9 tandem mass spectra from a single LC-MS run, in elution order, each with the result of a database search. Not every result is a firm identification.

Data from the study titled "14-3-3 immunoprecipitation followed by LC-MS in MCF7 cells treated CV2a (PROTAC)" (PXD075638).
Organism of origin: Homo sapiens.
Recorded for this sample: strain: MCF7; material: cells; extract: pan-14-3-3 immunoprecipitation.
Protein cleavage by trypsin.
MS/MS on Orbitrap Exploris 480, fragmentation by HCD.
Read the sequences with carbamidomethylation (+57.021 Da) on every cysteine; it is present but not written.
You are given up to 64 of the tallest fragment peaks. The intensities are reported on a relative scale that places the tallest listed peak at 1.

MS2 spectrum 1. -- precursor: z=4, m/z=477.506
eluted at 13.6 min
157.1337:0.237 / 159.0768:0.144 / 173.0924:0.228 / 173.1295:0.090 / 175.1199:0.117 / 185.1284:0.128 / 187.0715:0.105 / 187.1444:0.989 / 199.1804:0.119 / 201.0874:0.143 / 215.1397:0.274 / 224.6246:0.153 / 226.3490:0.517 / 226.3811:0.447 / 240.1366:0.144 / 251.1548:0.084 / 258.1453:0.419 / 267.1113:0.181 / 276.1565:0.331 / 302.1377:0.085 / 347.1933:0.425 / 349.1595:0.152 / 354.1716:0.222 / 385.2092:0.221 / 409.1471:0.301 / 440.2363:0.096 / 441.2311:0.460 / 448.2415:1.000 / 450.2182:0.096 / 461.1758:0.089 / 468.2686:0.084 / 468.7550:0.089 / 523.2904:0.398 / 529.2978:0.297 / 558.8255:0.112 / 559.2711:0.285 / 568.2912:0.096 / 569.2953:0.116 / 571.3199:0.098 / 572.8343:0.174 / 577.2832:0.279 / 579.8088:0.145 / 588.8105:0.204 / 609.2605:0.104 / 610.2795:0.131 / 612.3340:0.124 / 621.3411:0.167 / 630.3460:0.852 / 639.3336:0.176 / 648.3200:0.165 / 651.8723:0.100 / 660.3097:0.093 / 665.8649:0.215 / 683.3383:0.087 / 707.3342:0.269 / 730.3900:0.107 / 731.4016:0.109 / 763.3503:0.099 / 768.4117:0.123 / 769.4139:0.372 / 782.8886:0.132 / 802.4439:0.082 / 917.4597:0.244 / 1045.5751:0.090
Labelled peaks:
159.0768 → int. GE-CO
173.0924 → int. TA
187.0715 → int. GE
187.1444 → a2
201.0874 → int. AE
215.1397 → b2
224.6246 → y4++
258.1453 → y2-H2O
276.1565 → y2
302.1377 → int. AET
347.1933 → y3
448.2415 → y4
529.2978 → b5
559.2711 → y5-H2O
572.8343 → b11++
577.2832 → y5
579.8088 → y11-H2O++
588.8105 → y11++
612.3340 → b6-H2O
621.3411 → b12-H2O++
630.3460 → b6
639.3336 → y12++
648.3200 → y6
665.8649 → b13++
730.3900 → b14++
731.4016 → b7
763.3503 → y7
782.8886 → y15++
First choice: TLKGETTTK(+14.02)AVDAETAEK, 85%

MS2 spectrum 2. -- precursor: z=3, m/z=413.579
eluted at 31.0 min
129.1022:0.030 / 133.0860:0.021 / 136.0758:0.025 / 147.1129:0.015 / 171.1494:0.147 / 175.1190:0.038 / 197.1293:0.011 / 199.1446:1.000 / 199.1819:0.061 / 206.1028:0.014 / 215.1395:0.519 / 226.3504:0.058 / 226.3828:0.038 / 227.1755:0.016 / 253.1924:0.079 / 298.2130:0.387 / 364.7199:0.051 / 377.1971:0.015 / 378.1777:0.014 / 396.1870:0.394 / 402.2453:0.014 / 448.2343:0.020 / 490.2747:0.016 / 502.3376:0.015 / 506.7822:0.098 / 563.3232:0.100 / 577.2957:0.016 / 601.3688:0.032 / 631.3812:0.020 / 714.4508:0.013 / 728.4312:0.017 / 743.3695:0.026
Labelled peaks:
175.1190 → y1
199.1819 → a2
227.1755 → b2
402.2453 → y3
506.7822 → y8++
563.3232 → y9++
743.3695 → y6
First choice: ILLRPEDNIR, 85%

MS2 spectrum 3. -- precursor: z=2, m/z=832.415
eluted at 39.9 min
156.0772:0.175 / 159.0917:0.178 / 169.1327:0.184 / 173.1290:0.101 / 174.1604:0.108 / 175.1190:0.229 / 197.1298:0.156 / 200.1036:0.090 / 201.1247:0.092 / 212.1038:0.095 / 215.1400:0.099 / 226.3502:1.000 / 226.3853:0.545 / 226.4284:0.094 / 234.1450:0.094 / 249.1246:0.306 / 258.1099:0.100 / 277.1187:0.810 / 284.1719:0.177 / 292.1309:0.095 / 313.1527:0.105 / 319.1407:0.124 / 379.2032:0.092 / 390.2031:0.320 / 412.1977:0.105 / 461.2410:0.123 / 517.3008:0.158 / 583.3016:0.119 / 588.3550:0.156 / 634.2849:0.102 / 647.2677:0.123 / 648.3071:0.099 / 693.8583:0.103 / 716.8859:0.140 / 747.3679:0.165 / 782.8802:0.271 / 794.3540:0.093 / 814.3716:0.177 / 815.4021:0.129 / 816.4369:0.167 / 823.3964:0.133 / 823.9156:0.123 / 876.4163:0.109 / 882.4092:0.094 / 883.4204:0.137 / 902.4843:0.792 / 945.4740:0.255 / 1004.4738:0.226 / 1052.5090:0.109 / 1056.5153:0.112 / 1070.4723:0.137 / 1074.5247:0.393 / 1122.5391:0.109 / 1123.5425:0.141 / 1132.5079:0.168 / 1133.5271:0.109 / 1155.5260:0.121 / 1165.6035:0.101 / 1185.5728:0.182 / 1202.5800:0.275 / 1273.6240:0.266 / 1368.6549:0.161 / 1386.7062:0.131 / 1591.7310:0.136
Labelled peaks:
249.1246 → a2
277.1187 → b2
284.1719 → y2
390.2031 → b3
461.2410 → b4
693.8583 → y11++
816.4369 → y6
823.3964 → prec-NH3++
945.4740 → y7
1056.5153 → y8-H2O
1074.5247 → y8
1202.5800 → y9
1273.6240 → y10
1386.7062 → y11
First choice: FELAQEEYQQLHK via the M+1 peak, 99%

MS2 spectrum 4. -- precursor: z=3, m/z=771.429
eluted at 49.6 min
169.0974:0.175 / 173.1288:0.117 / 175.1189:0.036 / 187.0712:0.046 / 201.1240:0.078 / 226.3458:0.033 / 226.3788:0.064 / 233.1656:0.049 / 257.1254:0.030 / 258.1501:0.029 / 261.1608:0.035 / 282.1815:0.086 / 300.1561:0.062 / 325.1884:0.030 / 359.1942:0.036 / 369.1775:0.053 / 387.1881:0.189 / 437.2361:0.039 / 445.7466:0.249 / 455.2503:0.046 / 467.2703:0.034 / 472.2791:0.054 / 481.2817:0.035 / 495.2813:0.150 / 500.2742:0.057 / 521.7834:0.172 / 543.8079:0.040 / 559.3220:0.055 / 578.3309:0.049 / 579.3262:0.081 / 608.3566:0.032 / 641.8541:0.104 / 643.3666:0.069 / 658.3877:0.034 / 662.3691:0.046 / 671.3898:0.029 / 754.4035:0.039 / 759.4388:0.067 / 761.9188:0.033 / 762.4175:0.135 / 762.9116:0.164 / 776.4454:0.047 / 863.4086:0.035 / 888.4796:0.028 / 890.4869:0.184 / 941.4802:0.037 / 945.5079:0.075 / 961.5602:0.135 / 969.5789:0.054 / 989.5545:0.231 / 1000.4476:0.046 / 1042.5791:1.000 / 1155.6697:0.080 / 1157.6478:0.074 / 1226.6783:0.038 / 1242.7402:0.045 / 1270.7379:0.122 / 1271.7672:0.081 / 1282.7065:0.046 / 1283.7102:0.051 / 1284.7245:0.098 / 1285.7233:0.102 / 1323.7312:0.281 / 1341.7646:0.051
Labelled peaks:
175.1189 → y1
261.1608 → b5++
282.1815 → int. PAL
387.1881 → int. GETV
437.2361 → b9-NH3++
445.7466 → b9++
495.2813 → b10++
521.7834 → y10++
543.8079 → b11++
559.3220 → y5
579.3262 → b12++
608.3566 → b6
658.3877 → y6
662.3691 → y13++
759.4388 → y7
776.4454 → b8
888.4796 → y8
890.4869 → b9
945.5079 → y9
961.5602 → a10
989.5545 → b10
1157.6478 → b12
1226.6783 → y12
1242.7402 → a13
1270.7379 → b13
1323.7312 → y13
First choice: PGRPLSPANVPALPGETVTSPVR, 99%

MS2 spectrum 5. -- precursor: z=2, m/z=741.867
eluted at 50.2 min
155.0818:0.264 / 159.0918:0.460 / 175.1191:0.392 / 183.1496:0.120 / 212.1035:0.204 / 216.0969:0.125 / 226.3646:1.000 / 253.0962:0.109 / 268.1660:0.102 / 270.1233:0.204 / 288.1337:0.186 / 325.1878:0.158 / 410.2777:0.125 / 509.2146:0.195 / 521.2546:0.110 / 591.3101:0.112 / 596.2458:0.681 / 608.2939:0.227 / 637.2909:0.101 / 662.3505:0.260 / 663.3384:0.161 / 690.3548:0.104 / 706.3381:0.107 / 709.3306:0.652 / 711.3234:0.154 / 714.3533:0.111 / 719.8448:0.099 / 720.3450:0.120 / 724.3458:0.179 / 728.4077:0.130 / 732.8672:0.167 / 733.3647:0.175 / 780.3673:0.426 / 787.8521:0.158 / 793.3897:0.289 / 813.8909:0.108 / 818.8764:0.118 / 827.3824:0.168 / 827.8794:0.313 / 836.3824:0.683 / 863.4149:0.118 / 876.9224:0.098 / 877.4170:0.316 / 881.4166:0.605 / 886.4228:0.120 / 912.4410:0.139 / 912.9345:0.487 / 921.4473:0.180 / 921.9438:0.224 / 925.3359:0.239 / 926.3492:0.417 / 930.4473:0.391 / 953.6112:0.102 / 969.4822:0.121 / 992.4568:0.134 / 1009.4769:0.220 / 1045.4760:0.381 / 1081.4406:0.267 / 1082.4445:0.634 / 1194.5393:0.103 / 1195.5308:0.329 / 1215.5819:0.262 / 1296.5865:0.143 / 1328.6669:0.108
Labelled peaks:
155.0818 → b2
175.1191 → y1
268.1660 → b3
325.1878 → b4
591.3101 → y5
608.2939 → y11++
662.3505 → y6
690.3548 → b7
732.8672 → prec-H2O++
733.3647 → prec-NH3++
793.3897 → y7
912.4410 → y8-H2O
930.4473 → y8
1045.4760 → y9
1215.5819 → y11
1328.6669 → y12
First choice: GPLGLDHMASSIER, 90%

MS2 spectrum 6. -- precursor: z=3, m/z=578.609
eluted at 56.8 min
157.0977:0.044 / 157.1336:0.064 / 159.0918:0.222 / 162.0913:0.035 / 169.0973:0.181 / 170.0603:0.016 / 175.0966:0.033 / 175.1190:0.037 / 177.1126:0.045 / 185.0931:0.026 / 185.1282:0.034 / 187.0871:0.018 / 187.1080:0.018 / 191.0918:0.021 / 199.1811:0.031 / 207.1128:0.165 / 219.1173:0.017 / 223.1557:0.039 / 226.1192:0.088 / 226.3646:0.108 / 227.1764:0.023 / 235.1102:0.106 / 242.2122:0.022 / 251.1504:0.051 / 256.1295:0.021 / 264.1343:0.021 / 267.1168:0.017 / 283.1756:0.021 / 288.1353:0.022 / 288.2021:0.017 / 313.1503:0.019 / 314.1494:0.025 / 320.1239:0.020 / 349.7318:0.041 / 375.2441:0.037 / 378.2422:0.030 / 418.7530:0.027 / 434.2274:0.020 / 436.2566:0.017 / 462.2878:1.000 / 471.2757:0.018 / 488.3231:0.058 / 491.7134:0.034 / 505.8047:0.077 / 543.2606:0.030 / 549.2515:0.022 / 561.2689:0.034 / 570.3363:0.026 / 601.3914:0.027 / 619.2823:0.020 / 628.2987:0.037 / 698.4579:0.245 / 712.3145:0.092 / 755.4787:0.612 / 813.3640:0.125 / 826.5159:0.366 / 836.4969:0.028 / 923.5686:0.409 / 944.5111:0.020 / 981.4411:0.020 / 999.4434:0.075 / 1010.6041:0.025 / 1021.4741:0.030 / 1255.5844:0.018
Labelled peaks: nothing assigned
First choice: none found

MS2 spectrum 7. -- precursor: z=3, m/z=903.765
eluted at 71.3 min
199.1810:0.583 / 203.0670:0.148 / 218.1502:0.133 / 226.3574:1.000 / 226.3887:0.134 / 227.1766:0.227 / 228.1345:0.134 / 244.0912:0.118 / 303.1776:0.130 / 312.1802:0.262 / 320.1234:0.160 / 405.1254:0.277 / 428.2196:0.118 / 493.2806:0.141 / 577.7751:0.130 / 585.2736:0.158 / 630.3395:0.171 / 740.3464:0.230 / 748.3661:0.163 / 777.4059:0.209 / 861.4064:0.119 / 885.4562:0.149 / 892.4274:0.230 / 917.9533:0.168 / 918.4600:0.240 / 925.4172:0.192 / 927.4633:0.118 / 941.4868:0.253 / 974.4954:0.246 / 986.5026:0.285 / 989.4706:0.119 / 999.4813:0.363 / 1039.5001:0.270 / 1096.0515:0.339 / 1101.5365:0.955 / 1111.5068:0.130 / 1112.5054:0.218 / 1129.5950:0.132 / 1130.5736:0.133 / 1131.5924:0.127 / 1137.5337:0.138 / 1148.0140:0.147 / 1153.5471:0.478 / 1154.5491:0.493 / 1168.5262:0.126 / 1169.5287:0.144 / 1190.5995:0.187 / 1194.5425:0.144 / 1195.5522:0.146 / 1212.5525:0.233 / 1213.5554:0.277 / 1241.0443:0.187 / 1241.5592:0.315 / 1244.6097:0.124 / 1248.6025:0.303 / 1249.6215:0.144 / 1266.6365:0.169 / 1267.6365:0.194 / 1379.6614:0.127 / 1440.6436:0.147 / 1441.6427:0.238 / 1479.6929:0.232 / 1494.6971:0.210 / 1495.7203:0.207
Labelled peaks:
199.1810 → a2
218.1502 → y2
227.1766 → b2
493.2806 → y4
577.7751 → y9++
630.3395 → y5
748.3661 → y12++
777.4059 → y6
892.4274 → y7
1039.5001 → y8
1111.5068 → b10
1112.5054 → y19++
1148.0140 → y20++
1154.5491 → y9
1194.5425 → b11-H2O
1195.5522 → b11-H2O M+1
1212.5525 → b11
1213.5554 → b11 M+1
1241.0443 → y21++
1249.6215 → y10-H2O
1267.6365 → y10
1440.6436 → b13
1441.6427 → b13 M+1
1495.7203 → y12
First choice: LLWASCHAGDTPMIN(+0.98)FDFHQFAK via the M+2 peak, 85%; or LLWASCHAGDTPMINFDFHQFAK via the M+3 peak, 5%

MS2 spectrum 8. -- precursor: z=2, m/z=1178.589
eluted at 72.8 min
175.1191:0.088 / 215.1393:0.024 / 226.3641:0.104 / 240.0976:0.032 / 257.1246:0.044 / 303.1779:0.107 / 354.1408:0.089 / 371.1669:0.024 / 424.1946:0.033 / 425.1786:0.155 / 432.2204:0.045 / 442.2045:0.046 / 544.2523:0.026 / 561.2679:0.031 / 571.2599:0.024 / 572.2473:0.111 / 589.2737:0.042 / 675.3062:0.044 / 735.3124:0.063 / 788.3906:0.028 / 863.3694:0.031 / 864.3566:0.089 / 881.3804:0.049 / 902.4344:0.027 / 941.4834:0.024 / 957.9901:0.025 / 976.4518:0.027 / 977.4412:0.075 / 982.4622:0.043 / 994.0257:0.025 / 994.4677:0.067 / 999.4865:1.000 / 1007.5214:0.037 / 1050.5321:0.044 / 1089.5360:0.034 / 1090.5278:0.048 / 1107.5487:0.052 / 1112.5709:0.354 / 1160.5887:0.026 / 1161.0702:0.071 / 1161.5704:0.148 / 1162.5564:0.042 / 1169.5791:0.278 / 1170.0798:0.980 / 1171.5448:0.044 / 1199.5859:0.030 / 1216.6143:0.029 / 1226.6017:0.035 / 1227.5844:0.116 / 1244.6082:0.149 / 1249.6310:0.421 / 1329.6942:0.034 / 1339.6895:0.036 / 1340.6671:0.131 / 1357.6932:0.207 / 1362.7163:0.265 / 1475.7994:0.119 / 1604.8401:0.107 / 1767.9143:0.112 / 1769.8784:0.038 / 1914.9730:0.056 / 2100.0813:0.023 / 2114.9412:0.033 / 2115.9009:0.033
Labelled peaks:
175.1191 → y1
240.0976 → b2-NH3
257.1246 → b2
303.1779 → y2
354.1408 → b3-NH3
371.1669 → b3
424.1946 → b4-H2O
425.1786 → b4-NH3
432.2204 → y3
442.2045 → b4
561.2679 → y4
571.2599 → b5-H2O
572.2473 → b5-NH3
589.2737 → b5
675.3062 → y5
735.3124 → b6-NH3
788.3906 → y6
863.3694 → b7-H2O
864.3566 → b7-NH3
881.3804 → b7
902.4344 → y7
957.9901 → y15++
976.4518 → b8-H2O
977.4412 → b8-NH3
982.4622 → y8-NH3
994.4677 → b8
999.4865 → y8
1050.5321 → y17++
1089.5360 → b9-H2O
1090.5278 → b9-NH3
1107.5487 → b9
1112.5709 → y9
1169.5791 → prec-H2O++
1170.0798 → prec-NH3++
1216.6143 → a10
1226.6017 → b10-H2O
1227.5844 → b10-NH3
1244.6082 → b10
1249.6310 → y10
1329.6942 → a11
1339.6895 → b11-H2O
1340.6671 → b11-NH3
1357.6932 → b11
1362.7163 → y11
1475.7994 → y12
1604.8401 → y13
1767.9143 → y14
1914.9730 → y15
First choice: QQNAFYEILHLPNLNEEQR, 99%

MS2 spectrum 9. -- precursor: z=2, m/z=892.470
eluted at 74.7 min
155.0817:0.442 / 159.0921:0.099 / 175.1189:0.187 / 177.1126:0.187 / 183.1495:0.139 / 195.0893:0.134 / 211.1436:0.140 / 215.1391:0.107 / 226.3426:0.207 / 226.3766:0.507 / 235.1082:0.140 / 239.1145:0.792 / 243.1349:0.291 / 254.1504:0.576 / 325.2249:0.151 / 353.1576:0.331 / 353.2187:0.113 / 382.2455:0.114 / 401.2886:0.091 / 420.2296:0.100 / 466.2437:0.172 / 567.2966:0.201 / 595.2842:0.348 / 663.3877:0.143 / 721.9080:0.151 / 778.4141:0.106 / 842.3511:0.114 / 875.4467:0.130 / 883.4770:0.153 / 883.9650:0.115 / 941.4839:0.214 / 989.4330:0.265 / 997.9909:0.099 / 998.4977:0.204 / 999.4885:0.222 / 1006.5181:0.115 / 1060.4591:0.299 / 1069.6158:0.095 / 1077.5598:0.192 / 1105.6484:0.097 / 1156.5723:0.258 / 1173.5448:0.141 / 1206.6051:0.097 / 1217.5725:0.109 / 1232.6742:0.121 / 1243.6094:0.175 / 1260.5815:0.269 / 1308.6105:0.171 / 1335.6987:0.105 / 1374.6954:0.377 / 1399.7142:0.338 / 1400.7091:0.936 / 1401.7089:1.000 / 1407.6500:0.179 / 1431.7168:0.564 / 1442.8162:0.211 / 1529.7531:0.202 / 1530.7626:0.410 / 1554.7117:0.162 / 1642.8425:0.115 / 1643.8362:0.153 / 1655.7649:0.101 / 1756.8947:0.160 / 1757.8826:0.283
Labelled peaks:
155.0817 → b2
175.1189 → y1
254.1504 → b3
325.2249 → a4
353.2187 → b4
401.2886 → y3
595.2842 → y10-NH3++
663.3877 → y5
778.4141 → b9
1006.5181 → b11
1077.5598 → y9
1206.6051 → y10
1374.6954 → y12
1431.7168 → y13
First choice: PGVVGPAEADIDFDIIR, 99%